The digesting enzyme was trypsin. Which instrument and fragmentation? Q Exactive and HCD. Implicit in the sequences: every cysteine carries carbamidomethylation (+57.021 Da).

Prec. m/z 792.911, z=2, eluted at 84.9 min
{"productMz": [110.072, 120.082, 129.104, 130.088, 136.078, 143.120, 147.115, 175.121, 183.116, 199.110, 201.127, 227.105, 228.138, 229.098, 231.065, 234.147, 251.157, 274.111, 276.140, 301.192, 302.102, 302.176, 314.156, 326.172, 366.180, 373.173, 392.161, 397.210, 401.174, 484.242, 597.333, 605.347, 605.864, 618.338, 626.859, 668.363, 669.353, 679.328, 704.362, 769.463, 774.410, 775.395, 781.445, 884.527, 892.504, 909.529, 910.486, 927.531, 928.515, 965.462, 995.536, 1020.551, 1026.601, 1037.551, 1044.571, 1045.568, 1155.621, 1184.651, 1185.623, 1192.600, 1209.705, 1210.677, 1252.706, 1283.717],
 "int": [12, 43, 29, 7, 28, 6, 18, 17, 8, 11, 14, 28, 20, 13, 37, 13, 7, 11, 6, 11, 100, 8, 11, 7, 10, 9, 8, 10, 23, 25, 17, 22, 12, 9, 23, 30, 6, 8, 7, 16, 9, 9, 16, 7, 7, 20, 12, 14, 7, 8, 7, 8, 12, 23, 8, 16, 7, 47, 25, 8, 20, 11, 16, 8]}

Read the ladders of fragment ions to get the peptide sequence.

Precursor m/z = 792.911, charge = 2+, neutral mass = 1583.807 Da.

y ions in order from the C-terminus, measured from water plus a proton (19.018):
y1 147.115: +128.097 = K
y2 234.147: +87.032 = S
y3 397.210: +163.063 = Y
y4 484.242: +87.032 = S
y5 597.333: +113.091 = L/I
y6 668.363: +71.030 = A
y7 781.445: +113.082 = L/I
y9 1037.551: +256.106 = a mass that would fit Q + Q
Delta mass, final y ion to intact peptide (MH+): 547.26 = a gap that this step does not resolve

Series: b; read from: N-terminus; start: a proton (1.007):
b2 231.065: +230.058 = a mass that would fit D + D
b3 302.102: +71.037 = A
b4 401.174: +99.072 = V

Given the precursor mass, the b ion at 401.174 and the y ion at 1037.551 break bonds that are 147.10 apart: F

These singly charged ions give only part of the sequence: [230.058]AVF[256.106]LALSYSK. Each L may be isoleucine.

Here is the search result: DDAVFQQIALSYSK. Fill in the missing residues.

DD weighs 230.054, for the gap of 230.058.
QQ weighs 256.117, for the gap of 256.106.
The peptide's calculated mass is 1583.783 Da.

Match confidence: 0.99
Assignments: 120.082 is Imm-F; 129.104 is y(1)-H2O; 130.088 is y(1)-NH3; 136.078 is Imm-Y; 147.115 is y(1); 183.116 is int LS-H2O; 201.127 is int LS; 231.065 is b(2); 234.147 is y(2); 274.111 is a(3); 276.140 is int FQ; 302.102 is b(3); 373.173 is a(4); 397.210 is y(3); 401.174 is b(4); 484.242 is y(4); 597.333 is y(5); 668.363 is y(6); 669.353 is y(12)-NH3(2+); 781.445 is y(7); 892.504 is y(8)-NH3; 909.529 is y(8); 1020.551 is y(9)-NH3; 1037.551 is y(9); 1184.651 is y(10); 1283.717 is y(11)